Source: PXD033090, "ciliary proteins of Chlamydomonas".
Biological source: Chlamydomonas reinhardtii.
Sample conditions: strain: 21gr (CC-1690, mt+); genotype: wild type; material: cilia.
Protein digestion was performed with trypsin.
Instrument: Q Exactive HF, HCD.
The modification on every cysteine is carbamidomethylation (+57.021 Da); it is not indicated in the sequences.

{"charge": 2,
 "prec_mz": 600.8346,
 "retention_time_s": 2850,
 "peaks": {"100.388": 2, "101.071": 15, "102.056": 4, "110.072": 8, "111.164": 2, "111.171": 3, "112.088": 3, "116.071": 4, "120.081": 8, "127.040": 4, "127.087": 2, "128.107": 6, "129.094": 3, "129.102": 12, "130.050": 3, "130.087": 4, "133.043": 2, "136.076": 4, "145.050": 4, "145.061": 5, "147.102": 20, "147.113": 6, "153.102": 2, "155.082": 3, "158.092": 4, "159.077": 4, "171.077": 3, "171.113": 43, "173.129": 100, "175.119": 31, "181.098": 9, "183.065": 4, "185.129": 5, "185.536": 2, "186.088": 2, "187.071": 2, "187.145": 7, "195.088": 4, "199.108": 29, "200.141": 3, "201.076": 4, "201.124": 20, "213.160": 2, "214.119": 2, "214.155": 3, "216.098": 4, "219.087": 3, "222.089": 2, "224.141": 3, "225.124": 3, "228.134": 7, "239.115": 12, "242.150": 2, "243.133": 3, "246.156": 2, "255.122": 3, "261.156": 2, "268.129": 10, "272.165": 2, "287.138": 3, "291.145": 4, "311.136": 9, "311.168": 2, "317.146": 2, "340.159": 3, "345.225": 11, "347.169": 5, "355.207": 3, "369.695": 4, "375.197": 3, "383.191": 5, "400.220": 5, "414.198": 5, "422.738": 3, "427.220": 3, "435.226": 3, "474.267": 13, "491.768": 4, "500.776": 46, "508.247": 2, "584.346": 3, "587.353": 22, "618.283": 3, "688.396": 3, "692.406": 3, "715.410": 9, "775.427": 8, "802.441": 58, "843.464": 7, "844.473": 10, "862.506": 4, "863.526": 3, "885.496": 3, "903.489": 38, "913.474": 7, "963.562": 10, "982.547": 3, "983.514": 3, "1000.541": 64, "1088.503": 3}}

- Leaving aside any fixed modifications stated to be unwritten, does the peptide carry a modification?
  Nope.

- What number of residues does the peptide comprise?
  Length: 11 residues.

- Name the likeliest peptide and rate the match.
  * TVPTSQLEAVR	99%

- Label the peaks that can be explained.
  y1 (175.119), y3 (345.225), y4 (474.267), y5 (587.353), y6 (715.410), y7 (802.441), y8 (903.489), y9 (1000.541), y9^2 (500.776), b2 (201.124), y1-NH3 (158.092), y9-NH3 (983.514), y9-H2O^2 (491.768), a2 (173.129), int(AV) (171.113), int(PT-H2O) (181.098), int(PT) (199.108), int(QL-CO) (214.155), int(SQ) (216.098), int(LE-H2O) (225.124), int(QL) (242.150), int(LE) (243.133), int(TSQ) (317.146), int(PTSQ) (414.198), imm. Q (101.071), imm. E (102.056), imm. R-NH3 (112.088)

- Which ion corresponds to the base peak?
  The peak at m/z 173.129 is assigned to a2, which represents the first 2 residues (TV), charge 1+, minus CO.